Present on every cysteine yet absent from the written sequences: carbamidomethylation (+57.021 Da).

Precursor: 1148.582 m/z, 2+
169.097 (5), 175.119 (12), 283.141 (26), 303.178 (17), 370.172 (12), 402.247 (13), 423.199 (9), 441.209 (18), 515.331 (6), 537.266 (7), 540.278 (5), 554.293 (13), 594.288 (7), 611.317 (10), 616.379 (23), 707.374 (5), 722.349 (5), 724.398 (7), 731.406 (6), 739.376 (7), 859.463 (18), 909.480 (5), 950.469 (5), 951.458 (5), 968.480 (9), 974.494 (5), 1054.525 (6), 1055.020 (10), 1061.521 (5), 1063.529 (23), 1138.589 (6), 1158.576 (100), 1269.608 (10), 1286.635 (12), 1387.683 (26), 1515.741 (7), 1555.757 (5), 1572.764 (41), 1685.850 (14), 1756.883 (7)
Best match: VAPANSALGQTQPSDQDTLVQR (prob. 99%)
Chemical formula: C95H158N30O36; Protein's organism: Homo sapiens; Measured neutral mass: 2295.149 Da
Fragment matches:
169.097 5 AP internal
175.119 12 y1
283.141 26 PAN internal
303.178 17 y2
370.172 12 PANS internal
402.247 13 y3
423.199 9 unknown
441.209 18 PANSA internal
515.331 6 y4
537.266 7 unknown
540.278 5 b6
554.293 13 PANSAL internal
594.288 7 b7-NH3
611.317 10 b7
616.379 23 y5
707.374 5 b8-NH3
722.349 5 unknown
724.398 7 b8
731.406 6 y6
739.376 7 unknown
859.463 18 y7
909.480 5 b10
950.469 5 unknown
951.458 5 unknown
968.480 9 unknown
974.494 5 y8
1054.525 6 y20-H2O^2
1055.020 10 y20-NH3^2
1061.521 5 y9
1063.529 23 y20^2
1138.589 6 b12
1158.576 100 y10
1269.608 10 y11-NH3
1286.635 12 y11
1387.683 26 y12
1515.741 7 y13
1555.757 5 unknown
1572.764 41 y14
1685.850 14 y15
1756.883 7 y16

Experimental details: Source organism: Homo sapiens. Sample conditions: material: bladder tissue; method: LC-MS/MS, Q Exactive HF. The experiment used HCD for fragmentation.